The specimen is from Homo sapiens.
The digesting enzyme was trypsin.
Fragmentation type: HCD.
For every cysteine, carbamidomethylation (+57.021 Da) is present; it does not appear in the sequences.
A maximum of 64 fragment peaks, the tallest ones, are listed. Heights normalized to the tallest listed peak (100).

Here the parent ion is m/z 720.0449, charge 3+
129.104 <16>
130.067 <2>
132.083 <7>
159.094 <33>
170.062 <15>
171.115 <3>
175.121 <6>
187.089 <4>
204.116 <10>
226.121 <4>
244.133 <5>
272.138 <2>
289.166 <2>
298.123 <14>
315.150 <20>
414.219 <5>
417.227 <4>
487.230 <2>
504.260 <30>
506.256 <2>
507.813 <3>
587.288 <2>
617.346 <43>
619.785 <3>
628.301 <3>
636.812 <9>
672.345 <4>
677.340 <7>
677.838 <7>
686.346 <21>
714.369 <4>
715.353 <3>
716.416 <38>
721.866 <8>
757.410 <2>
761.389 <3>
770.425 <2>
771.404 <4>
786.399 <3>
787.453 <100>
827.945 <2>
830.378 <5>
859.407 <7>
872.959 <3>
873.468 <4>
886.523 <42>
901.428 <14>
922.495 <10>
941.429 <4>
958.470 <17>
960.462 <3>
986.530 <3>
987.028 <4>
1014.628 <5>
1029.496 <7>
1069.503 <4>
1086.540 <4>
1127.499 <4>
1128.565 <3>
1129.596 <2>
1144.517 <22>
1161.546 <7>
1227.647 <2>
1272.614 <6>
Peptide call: WQVSREDQDKVAVLSQNR, probability 0.99
PTMs: none
Chemical formula: C91H148N30O31
Mass error: +9.3 ppm
Protein match: Acetyl-CoA acetyltransferase, cytosolic (ACAT2, Q9BWD1)
Location: 171-188
Observed mass: 2157.113 Da
Explained peaks: 787.453 y7 | 617.346 y5 | 886.523 y8 | 716.416 y6 | 159.094 imm(W) | 504.260 y4 | 1144.517 b9 | 686.346 b11(2+) | 315.150 b2 | 901.428 b7 | 298.123 b2-NH3 | 922.495 y16(2+) | 636.812 b10(2+) | 721.866 b12(2+) | 1029.496 b8 | 677.838 b11-NH3(2+) | 677.340 b11-H2O(2+) | 1272.614 b10 | 175.121 y1 | 244.133 DK internal | 414.219 b3 | 1014.628 y9 | 873.468 y15(2+)+i | 987.028 y17(2+)+i | 417.227 y3 | 1127.499 b9-NH3 | 771.404 b13(2+) | 714.369 prec-NH3(3+) | 986.530 y17(2+) | 507.813 y9(2+) | 786.399 b6 | 171.115 VA internal | 872.959 y15(2+) | 628.301 b10-NH3(2+) | 827.945 b14(2+) | 487.230 y4-NH3 | 289.166 y2 | 272.138 y2-NH3 | 770.425 y7-NH3